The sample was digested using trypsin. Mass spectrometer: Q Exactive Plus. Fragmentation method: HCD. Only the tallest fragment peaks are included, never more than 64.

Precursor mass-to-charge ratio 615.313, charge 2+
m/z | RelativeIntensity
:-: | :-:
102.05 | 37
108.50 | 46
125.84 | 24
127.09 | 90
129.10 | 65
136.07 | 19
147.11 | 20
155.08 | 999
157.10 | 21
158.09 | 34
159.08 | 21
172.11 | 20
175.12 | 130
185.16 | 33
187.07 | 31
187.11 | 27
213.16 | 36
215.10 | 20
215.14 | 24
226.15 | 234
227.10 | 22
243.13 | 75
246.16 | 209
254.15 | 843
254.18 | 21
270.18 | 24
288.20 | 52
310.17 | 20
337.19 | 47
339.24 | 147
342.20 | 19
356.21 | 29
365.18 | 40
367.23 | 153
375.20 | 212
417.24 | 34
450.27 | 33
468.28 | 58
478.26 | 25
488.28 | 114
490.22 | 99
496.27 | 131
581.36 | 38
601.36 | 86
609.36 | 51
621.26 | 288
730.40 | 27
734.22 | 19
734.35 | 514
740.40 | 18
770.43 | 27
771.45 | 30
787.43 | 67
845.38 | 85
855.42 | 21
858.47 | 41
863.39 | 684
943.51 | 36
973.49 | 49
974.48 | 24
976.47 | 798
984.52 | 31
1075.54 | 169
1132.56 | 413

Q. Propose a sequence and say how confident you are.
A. PGVLELMDEAR (prob. 0.99)

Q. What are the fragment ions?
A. {"E immonium": 102.05, "a2": 127.09, "int. GV-CO": 129.10, "b2": 155.08, "int. GV": 157.10, "y1-NH3": 158.09, "y1": 175.12, "int. VL-CO": 185.16, "int. VL": 213.16, "int. LE-CO": 215.14, "a3": 226.15, "int. LE": 243.13, "y2": 246.16, "b3": 254.15, "int. GVL": 270.18, "a4": 339.24, "int. VLE": 342.20, "int. LEL": 356.21, "b4": 367.23, "y3": 375.20, "a5": 468.28, "b5-H2O": 478.26, "y4": 490.22, "b5": 496.27, "a6": 581.36, "b6": 609.36, "y5": 621.26, "y6": 734.35, "b7": 740.40, "y7-H2O": 845.38, "b8": 855.42, "y7": 863.39, "y8": 976.47, "y9": 1075.54, "y10": 1132.56}

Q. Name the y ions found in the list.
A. y1, y2, y3, y4, y5, y6, y7, y8, y9 and y10.

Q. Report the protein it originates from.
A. Haloacid dehalogenase-like hydrolase domain-containing protein (AXG93_3218s1170, A0A176WJB6), residues 207 to 217 (other genes whose proteins hold it: 1).

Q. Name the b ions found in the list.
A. b2, b3, b4, b5, b6, b7 and b8.

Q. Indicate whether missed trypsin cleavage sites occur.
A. The peptide contains none.